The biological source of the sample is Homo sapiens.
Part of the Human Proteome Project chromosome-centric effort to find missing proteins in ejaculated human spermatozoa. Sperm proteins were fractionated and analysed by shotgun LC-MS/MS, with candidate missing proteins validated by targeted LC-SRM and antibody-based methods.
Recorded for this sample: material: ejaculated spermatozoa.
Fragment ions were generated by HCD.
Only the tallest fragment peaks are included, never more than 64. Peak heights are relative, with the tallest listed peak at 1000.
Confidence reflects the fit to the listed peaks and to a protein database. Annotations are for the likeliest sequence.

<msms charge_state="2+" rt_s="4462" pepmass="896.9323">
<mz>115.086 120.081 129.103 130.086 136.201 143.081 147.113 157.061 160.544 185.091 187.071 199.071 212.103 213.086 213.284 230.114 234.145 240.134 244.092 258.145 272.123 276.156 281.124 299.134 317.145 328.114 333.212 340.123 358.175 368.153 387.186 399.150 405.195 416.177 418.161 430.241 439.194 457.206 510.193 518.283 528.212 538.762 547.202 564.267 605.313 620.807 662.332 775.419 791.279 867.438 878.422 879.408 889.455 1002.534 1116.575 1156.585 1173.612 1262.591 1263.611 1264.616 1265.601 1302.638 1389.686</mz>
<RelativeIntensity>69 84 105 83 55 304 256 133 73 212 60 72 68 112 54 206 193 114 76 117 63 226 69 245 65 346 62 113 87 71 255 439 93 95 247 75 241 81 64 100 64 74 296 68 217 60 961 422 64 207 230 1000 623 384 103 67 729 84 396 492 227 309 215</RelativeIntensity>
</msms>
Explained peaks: y6 (662.332), y11 (1173.612), y8 (889.455), y7 (775.419), y9 (1002.534), y12 (1302.638), b2 (143.081), y1 (147.113), y3-H2O (387.186), b4-H2O (299.134), y2 (276.156), y5 (605.313), y13 (1389.686), b3 (230.114), y2-H2O (258.145), y1-H2O (129.103), y10 (1116.575), y4 (518.283), y3 (405.195), y1-NH3 (130.086), a2 (115.086), b3-H2O (212.103), y11-NH3 (1156.585), b4 (317.145), int(EG) (187.071)
Top hit: AASSSSEGNLNLGSLEEK
Chance of being right: 99%
Modifications: none
Bond coverage: 16 of 17
Protein match: A-kinase anchor protein 4 (AKAP4, Q5JQC9)
Location: 60-77
Organism: Homo sapiens
Order not fixed by the main ion series: none